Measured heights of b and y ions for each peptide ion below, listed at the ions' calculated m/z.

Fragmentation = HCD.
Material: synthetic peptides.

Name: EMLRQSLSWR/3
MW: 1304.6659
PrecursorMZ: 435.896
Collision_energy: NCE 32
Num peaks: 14
175.119 28 y1
224.619 3 y3++
261.090 1 b2
281.161 1 y4++
361.198 17 y2
448.230 100 y3
466.757 27 y7++
523.299 48 y8++
561.314 21 y4
588.819 13 y9++
648.346 12 y5
658.334 1 b5
745.366 2 b6
776.405 7 y6

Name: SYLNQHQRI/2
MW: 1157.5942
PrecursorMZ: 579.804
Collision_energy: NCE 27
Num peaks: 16
251.103 73 b2
288.203 24 y2
364.187 19 b3
398.215 33 y6++
416.262 37 y3
454.757 76 y7++
478.230 7 b4
514.257 40 b8++
536.288 19 y8++
553.320 57 y4
606.288 12 b5
681.379 32 y5
743.347 15 b6
795.422 100 y6
871.406 11 b7
908.506 70 y7

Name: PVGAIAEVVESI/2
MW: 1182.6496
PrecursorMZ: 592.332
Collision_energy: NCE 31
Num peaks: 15
132.102 48 y1
197.128 7 b2
219.134 100 y2
254.150 5 b3
325.187 26 b4
348.177 10 y3
438.271 32 b5
447.245 4 y4
509.308 20 b6
546.313 2 y5
638.351 74 b7
737.419 97 b8
836.488 31 b9
965.530 15 b10
1052.562 3 b11

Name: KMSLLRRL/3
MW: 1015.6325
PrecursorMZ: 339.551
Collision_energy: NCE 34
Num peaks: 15
132.102 1 y1
222.656 1 y3++
260.143 1 b2
279.198 2 y4++
288.203 2 y2
335.740 2 y5++
347.175 1 b3
365.226 1 b6++
379.256 25 y6++
444.304 1 y3
444.776 100 y7++
557.388 1 y4
573.343 1 b5
670.472 1 y5
757.504 1 y6

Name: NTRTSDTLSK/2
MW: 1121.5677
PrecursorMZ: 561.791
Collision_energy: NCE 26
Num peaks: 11
147.113 34 y1
216.098 3 b2
234.145 80 y2
347.229 6 y3
448.277 73 y4
488.738 13 b9++
675.306 100 b6
751.383 6 y7
776.353 33 b7
889.437 86 b8
976.469 55 b9

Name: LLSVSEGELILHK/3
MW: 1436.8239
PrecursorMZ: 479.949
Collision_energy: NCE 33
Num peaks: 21
147.113 19 y1
227.175 46 b2
284.172 45 y2
312.216 4 y5++
314.207 6 b3
397.256 43 y3
405.248 10 y7++
469.769 5 y8++
510.340 26 y4
513.285 47 y9++
562.819 14 y10++
606.335 24 y11++
623.424 27 y5
662.877 7 y12++
752.466 9 y6
809.488 61 y7
815.415 3 b8
938.531 22 y8
1025.563 100 y9
1124.631 4 y10
1211.663 3 y11

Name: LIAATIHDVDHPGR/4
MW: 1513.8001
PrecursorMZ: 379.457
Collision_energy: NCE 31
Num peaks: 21
165.100 15 y3++
175.119 18 y1
227.175 8 b2
232.140 6 y2
233.630 5 y4++
311.483 8 y8+++
329.193 63 y3
382.860 10 y10+++
398.191 7 y7++
406.539 11 y11+++
430.218 10 y12+++
466.252 41 y4
466.720 100 y8++
523.262 16 y9++
573.786 15 y10++
581.279 12 y5
609.305 21 y11++
644.823 6 y12++
680.347 12 y6
795.374 29 y7
932.433 13 y8

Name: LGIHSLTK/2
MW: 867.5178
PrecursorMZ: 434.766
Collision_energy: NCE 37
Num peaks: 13
147.113 76 y1
171.113 29 b2
248.160 72 y2
293.171 89 y5++
349.713 12 y6++
361.245 32 y3
378.224 28 y7++
448.277 92 y4
508.288 42 b5
585.336 100 y5
621.372 6 b6
698.420 12 y6
755.441 47 y7

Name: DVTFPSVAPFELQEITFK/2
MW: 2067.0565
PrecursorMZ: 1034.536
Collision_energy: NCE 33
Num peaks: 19
147.113 31 y1
215.103 80 b2
294.181 18 y2
316.150 90 b3
395.229 31 y3
508.313 12 y4
626.335 12 y10++
637.356 16 y5
661.853 10 y11++
765.414 15 y6
803.430 14 y14++
817.409 14 b8
876.964 12 y15++
878.498 25 y7
914.462 13 b9
1007.541 15 y8
1251.662 100 y10
1322.699 56 y11
1605.852 46 y14

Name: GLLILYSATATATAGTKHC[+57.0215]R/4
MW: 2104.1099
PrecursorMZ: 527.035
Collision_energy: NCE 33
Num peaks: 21
171.113 100 b2
175.119 73 y1
284.197 79 b3
415.208 26 y7++
465.732 42 y8++
472.209 28 y3
501.251 39 y9++
551.775 80 y10++
587.293 66 y11++
600.303 13 y4
637.817 46 y12++
673.336 28 y13++
701.351 12 y5
716.852 54 y14++
758.373 48 y6
798.383 43 y15++
829.410 28 y7
854.925 11 y16++
930.457 33 y8
1001.495 20 y9
1102.542 12 y10

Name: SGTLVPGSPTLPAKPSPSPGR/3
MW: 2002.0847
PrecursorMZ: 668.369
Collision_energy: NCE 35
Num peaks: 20
145.061 6 b2
175.119 48 y1
246.108 36 b3
349.185 5 y7++
359.193 43 b4
413.233 6 y8++
458.261 12 b5
497.277 12 y10++
513.278 14 y5
652.870 25 y13++
653.872 11 b14++
696.386 12 y14++
697.363 48 y7
699.367 8 b8
724.896 11 y15++
773.423 100 y16++
822.957 8 y17++
825.458 9 y8
993.548 79 y10
1304.732 6 y13

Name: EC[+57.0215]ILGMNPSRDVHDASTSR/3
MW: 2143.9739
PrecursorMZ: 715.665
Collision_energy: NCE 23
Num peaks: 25
175.119 1 y1
290.081 31 b2
387.180 19 y7++
403.165 24 b3
436.715 31 y8++
450.231 2 y4
516.249 7 b4
521.268 7 y5
573.270 4 b5
636.295 15 y6
637.287 9 b11++
664.321 21 y12++
686.821 2 b12++
704.311 8 b6
721.343 28 y13++
755.350 10 b13++
773.354 12 y7
786.863 17 y14++
812.864 5 b14++
815.374 100 y15++
848.383 4 b15++
871.916 83 y16++
872.422 58 y8
928.458 55 y17++
1273.566 9 b11

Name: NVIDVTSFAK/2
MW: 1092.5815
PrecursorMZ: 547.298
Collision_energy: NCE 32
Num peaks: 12
147.113 3 y1
214.119 48 b2
218.150 6 y2
327.203 6 b3
365.218 9 y3
442.230 1 b4
452.250 13 y4
553.298 17 y5
652.366 22 y6
767.393 54 y7
880.477 100 y8
979.546 1 y9